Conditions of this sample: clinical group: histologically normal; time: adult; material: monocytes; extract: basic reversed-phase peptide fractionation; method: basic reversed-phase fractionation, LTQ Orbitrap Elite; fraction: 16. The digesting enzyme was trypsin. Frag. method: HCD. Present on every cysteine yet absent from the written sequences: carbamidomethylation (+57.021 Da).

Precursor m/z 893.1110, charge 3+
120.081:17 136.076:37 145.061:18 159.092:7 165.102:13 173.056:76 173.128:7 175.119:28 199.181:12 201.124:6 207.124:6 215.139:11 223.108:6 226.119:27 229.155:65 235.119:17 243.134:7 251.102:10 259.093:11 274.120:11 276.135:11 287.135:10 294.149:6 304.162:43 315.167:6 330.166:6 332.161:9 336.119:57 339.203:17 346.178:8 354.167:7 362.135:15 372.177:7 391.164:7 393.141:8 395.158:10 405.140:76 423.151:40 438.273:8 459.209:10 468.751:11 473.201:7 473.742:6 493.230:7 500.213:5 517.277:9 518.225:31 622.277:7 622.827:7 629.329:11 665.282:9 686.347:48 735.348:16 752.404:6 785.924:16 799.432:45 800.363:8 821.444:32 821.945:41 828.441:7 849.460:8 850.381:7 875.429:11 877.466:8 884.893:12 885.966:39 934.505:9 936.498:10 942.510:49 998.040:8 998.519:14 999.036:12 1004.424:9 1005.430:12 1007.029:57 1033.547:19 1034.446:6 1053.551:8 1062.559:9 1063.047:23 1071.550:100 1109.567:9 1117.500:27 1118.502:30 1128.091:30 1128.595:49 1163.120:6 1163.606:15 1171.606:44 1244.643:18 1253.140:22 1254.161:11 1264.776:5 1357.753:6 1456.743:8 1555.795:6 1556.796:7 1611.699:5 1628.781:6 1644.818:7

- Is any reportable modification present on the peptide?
  Yes. Modification entry: carbamylation on the N-terminus.

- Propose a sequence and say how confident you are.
  [+43.0058]-EYSIEEIEAGRIPNPHLGPVEER 0.99

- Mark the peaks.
  Imm-Y: 136.076
a1: 145.061
b1: 173.056
int SI-CO: 173.128
y1: 175.119
int SI: 201.124
int PH-CO: 207.124
int IE-CO: 215.139
int YS-CO: 223.108
int PH: 235.119
int IE: 243.134
int YS: 251.102
int EE: 259.093
y2-NH3: 287.135
y2: 304.162
y5++: 315.167
int SIE: 330.166
b2: 336.119
int IEE-H2O: 354.167
int IEE: 372.177
a3: 395.158
b3-H2O: 405.140
b3: 423.151
int SIEE: 459.209
y8++: 468.751
int YSIE: 493.230
y9++: 517.277
b4-H2O: 518.225
y11++: 622.827
y5: 629.329
b5: 665.282
y6: 686.347
y14++: 785.924
y7: 799.432
y15++: 821.444
y15++ M+1: 821.945
y16++: 885.966
y8: 936.498
y17++: 942.510
y18-NH3++: 998.519
y18++: 1007.029
y9: 1033.547
y19-NH3++: 1063.047
y19++: 1071.550
y20++: 1128.091
y20++ M+1: 1128.595
y21++: 1171.606
y11: 1244.643
y22++: 1253.140

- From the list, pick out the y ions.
  y1, y2, y5, y6, y7, y8, y9, y11, y14, y15, y16, y17, y18, y19, y20, y21 and y22.

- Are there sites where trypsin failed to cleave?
  missed=1; after R11.

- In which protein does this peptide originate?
  Dysferlin (DYSF, O75923), residues 1727 to 1749.